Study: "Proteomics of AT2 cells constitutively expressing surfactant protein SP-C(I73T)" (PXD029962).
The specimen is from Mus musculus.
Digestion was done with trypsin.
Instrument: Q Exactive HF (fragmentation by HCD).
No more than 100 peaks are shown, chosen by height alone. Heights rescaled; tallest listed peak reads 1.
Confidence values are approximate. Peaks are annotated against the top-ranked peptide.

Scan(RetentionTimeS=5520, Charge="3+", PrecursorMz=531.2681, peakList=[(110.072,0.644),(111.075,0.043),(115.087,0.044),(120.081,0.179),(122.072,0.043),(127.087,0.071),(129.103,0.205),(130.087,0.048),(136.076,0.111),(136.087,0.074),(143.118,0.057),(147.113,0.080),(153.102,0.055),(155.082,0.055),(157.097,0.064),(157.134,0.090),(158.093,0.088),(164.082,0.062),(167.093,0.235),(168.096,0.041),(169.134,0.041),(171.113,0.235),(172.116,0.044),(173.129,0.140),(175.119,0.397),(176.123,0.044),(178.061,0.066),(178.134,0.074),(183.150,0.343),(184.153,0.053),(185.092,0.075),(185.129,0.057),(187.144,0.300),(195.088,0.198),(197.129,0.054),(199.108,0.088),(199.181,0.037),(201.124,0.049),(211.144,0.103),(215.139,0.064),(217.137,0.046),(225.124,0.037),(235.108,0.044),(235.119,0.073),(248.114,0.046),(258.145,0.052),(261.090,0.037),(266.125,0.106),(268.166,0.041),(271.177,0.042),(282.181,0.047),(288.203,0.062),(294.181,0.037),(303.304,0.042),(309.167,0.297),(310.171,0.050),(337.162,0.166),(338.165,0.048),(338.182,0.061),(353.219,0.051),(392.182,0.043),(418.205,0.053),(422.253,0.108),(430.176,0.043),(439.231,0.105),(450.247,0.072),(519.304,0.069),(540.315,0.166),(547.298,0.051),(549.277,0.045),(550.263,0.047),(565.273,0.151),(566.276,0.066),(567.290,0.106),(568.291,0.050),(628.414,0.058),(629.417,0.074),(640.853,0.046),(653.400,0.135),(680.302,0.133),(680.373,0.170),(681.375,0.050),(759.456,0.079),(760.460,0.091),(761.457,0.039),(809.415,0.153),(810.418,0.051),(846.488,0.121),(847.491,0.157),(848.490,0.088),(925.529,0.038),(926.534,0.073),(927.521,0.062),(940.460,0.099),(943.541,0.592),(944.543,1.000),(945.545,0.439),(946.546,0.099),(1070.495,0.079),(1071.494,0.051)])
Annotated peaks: 110.072 (imm H), 111.075 (imm H isotope), 120.081 (imm F), 158.093 (y1-NH3), 175.119 (y1), 176.123 (y1 isotope), 187.144 (a2), 197.129 (b2-H2O), 215.139 (b2), 418.205 (y3), 565.273 (y4), 566.276 (y4 isotope), 680.302 (y5), 1070.495 (y9), 1071.494 (y9 isotope)
ID: TLLGHGSFVDFQDR
Conf.: 0.90
Modifications: none | Calculated mass: 1590.7791 Da | Precursor error: +2.1 ppm | Matched intensity: 21% | Protein's organism: Mus musculus | Neutral mass: 1590.782 Da | Order not fixed by the main ion series: T1-L2, L3-H5, G6-V9, Q12-D13
Probable co-eluting peptide: SGKGPILMELQTYR [z=3] - 338.182 (y2), 439.231 (y3), 540.315 (b6), 567.290 (y4), 653.400 (b7), 680.373 (y5), 809.415 (y6), 940.460 (y7)